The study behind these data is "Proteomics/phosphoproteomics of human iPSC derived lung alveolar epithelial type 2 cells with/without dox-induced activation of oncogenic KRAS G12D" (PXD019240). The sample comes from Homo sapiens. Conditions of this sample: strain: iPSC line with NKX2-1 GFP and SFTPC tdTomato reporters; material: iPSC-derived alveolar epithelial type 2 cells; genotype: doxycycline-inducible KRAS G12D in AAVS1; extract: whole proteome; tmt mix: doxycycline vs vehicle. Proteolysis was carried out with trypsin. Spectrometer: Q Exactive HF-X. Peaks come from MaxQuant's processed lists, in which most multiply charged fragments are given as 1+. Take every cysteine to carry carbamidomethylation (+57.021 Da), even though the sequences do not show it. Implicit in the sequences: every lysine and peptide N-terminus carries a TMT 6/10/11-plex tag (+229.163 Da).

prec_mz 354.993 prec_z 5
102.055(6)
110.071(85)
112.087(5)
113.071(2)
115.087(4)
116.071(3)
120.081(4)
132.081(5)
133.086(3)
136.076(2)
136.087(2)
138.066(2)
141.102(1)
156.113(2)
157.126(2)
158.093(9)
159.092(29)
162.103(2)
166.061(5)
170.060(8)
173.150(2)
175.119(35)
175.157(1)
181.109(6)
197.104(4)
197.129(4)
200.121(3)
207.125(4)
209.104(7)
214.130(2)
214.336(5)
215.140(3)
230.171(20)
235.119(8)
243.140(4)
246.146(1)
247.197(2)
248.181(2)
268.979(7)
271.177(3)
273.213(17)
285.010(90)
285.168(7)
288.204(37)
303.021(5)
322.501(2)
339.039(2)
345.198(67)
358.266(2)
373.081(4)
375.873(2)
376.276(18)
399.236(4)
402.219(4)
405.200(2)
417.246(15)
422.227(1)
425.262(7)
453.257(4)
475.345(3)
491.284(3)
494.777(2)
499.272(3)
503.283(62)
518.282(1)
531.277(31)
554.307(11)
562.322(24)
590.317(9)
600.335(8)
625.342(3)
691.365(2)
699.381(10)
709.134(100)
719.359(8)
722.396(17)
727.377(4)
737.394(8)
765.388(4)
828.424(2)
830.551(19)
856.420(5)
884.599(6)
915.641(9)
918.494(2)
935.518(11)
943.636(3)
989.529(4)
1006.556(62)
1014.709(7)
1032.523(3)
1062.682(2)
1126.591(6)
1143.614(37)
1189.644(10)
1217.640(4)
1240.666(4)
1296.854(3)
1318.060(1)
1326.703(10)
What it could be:
1. DWPHAGRPAHELR, 99%
PTMs: only the fixed ones; Formula: C76[13C]4H120N25[15N]O20; Monoisotopic mass: 1769.9277 Da; Intensity explained: 57%; Bonds covered: 11 of 12; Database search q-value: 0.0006
Fragment ions: 102.055 [E immonium], 110.071 [H immonium], 112.087 [R-NH3 immonium], 158.093 [y1-NH3+], 159.092 [W immonium], 175.119 [y1+], 181.109 [HA-CO internal], 200.121 [y3-H2O++], 207.125 [PH-CO internal], 209.104 [HA internal], 214.130 [GR internal], 230.171 [cleaved tag], 235.119 [PH internal], 271.177 [y2-NH3+], 285.168 [AGR internal], 288.204 [y2+], 345.198 [b1+], 399.236 [y3-H2O+], 417.246 [y3+], 422.227 [HAGR internal], 494.777 [y9-H2O++], 503.283 [a2+], 531.277 [b2+], 554.307 [y4+], 600.335 [a3+], 625.342 [y5+], 722.396 [y6+], 737.394 [a4+], 765.388 [b4+], 918.494 [y8-NH3+], 935.518 [y8+], 989.529 [y9-NH3+], 1006.556 [y9+], 1032.523 [b7-NH3+], 1126.591 [y10-NH3+], 1143.614 [y10+], 1189.644 [a9+], 1217.640 [b9+], 1240.666 [y11+]